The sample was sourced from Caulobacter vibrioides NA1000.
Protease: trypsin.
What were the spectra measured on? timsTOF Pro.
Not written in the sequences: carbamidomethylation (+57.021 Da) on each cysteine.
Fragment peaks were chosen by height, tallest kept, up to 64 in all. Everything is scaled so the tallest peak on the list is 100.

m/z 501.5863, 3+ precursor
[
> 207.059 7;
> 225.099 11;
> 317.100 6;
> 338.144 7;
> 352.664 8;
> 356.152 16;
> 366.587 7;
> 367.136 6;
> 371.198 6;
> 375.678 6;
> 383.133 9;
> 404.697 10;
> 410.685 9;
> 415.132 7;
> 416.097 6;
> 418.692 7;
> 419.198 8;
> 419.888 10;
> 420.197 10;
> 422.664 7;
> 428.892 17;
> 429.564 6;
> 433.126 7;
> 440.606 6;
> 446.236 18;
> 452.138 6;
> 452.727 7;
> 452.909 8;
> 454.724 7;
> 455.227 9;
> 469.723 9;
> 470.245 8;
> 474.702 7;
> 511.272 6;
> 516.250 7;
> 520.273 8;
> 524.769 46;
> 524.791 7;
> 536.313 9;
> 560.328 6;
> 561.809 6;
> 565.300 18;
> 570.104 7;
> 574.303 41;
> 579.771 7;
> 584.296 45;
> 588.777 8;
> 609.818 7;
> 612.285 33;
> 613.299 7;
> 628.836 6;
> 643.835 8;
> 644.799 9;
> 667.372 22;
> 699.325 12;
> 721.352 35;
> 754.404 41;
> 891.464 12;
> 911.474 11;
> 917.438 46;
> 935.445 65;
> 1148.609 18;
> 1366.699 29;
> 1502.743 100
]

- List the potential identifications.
  HAQQFHSVLVHAE
Confidence: confident, 99%
Other candidates: nothing close

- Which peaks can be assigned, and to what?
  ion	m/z
precursor	1502.743
b8	935.445
b9++	524.769
b8-H2O	917.438
b10++	574.303
y7	754.404
b5	612.285
y6	667.372
y8++	446.236
b10-H2O++	565.300
y3	356.152
y8	891.464
int(HS)	225.099
y4	455.227
b7++ M+1	419.198
b7++	418.692
y3-H2O	338.144
b9-NH3++	516.250

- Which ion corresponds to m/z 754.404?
  m/z 754.404 = y7; the last 7 residues (SVLVHAE), charge 1+.

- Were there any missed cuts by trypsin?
  None.

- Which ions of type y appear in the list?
  y3, y4, y6, y7 and y8.